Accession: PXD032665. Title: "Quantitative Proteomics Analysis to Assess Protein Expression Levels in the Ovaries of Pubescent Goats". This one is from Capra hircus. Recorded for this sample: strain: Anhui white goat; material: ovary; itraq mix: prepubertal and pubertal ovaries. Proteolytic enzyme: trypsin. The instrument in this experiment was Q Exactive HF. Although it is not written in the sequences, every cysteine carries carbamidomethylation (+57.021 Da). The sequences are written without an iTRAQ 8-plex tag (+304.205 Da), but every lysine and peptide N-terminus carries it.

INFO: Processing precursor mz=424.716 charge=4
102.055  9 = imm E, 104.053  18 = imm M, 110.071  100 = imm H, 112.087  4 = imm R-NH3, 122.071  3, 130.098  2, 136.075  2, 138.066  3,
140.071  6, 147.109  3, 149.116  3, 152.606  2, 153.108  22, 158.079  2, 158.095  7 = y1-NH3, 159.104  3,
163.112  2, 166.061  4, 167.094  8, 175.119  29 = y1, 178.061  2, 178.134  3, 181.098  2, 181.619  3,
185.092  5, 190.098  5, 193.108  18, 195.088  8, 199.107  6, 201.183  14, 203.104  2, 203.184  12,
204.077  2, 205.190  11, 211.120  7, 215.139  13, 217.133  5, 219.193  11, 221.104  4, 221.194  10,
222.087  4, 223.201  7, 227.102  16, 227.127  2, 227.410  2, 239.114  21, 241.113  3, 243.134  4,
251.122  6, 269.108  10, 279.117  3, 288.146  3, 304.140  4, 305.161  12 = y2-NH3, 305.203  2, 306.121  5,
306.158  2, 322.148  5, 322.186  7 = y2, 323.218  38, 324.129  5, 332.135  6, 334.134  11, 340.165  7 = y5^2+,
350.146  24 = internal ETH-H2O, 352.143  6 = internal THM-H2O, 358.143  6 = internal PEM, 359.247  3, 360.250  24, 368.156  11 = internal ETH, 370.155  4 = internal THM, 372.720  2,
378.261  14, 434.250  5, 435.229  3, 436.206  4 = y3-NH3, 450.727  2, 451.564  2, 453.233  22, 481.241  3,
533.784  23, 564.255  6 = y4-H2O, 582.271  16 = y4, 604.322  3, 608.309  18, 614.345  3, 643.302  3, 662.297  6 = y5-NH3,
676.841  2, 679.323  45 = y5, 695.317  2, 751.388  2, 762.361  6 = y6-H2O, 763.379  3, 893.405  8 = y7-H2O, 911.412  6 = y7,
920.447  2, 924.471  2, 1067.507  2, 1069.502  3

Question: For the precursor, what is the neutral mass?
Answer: By the relation M = (m/z − 1.00728) × 4, M is 1694.835 Da.

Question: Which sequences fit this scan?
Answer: LETHMTPEMFR
Certainty: almost certain
Not ruled out: -

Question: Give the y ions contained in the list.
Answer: y1, y2, y4, y5 and y7.

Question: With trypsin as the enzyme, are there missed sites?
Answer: There are none.

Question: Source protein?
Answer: ATP-dependent RNA helicase A (DHX9, A0A452F5Z4), residues 766 to 776; number of other genes with the same peptide: 6.